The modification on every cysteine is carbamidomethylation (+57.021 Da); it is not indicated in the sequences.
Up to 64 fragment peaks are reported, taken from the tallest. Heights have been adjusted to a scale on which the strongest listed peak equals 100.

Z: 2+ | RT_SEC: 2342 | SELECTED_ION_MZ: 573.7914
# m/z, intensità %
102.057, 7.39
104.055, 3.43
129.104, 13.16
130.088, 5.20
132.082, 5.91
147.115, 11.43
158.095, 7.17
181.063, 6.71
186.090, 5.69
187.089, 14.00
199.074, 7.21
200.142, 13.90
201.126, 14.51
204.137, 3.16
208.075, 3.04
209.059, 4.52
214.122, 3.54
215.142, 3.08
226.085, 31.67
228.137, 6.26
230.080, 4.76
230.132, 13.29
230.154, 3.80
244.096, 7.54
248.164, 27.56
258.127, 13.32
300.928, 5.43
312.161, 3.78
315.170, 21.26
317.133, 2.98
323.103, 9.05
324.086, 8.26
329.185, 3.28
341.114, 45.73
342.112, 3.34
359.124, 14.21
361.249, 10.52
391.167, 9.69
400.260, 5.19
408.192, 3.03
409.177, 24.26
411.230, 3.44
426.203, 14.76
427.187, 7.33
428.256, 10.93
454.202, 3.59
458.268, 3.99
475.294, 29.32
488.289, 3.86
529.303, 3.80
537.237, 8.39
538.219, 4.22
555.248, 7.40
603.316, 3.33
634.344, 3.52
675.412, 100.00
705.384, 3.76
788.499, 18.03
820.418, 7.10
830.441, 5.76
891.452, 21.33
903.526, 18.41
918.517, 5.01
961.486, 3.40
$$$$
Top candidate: NAMNIDGLGNK
Confidence in the match: fairly high
Competing matches: none found
Mods: none | Theoretical neutral mass: 1145.5499 Da | Error: +16.0 ppm | Intensity explained: 9% | Source protein: DNA ligase (ligA, A0A7Z8D0D8) | Protein positions: 446-456 | Measured neutral mass: 1145.568 Da | Stretches of unproven order: N1-A2, N4-I5, G7-N10
Annotated peaks:
129.10	y1-H2O
147.12	y1
158.10	a2
830.44	y8
186.09	b2
130.09	y1-NH3
488.29	y5
104.06	imm M
961.49	y9
603.32	y6
317.13	b3
Probable co-eluting peptide: ENDITVNITK/2 at m/z 573.81, with b2 244.10, y2 248.16, b3 359.12, y3 361.25, y4 475.29, y6 675.41, y7 788.50, y8 903.53

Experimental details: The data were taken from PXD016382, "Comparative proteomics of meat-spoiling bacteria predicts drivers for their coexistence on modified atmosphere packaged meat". Digestion was done with trypsin. For these measurements the instrument was Q Exactive HF-X and fragmentation was done by HCD.